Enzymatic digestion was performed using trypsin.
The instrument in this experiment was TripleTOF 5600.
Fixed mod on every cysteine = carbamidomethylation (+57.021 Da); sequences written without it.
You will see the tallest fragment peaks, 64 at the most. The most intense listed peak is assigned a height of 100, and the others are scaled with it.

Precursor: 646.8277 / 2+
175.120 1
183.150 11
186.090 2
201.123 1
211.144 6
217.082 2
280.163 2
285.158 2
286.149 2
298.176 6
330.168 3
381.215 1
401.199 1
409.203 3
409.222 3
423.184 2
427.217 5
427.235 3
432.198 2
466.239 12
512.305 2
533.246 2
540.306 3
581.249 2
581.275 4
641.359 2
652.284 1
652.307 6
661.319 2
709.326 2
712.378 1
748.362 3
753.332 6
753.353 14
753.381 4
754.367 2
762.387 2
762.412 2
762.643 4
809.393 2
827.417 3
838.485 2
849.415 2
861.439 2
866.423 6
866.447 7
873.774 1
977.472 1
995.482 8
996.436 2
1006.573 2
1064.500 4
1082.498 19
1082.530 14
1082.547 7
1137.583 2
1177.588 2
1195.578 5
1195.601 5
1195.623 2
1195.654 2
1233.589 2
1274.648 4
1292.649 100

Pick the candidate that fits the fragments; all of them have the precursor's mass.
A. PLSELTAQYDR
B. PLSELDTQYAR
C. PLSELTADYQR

C fits best.

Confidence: high
Peak annotations: 175.120 = y1, 183.150 = a2, 211.144 = b2, 280.163 = b3-H2O, 286.149 = y2-NH3, 298.176 = b3, 330.168 = int. LSE, 401.199 = int. LTAD, 409.203 = b4-H2O, 427.217 = b4, 466.239 = y3, 512.305 = a5, 533.246 = y9-NH3^2, 540.306 = b5, 581.275 = y4, 641.359 = b6, 652.307 = y5, 712.378 = b7, 753.353 = y6, 754.367 = y6+i, 809.393 = b8-H2O, 827.417 = b8, 849.415 = y7-NH3, 866.447 = y7, 977.472 = y8-H2O, 995.482 = y8, 1064.500 = y9-H2O, 1082.498 = y9, 1177.588 = y10-H2O, 1195.601 = y10, 1292.649 = parent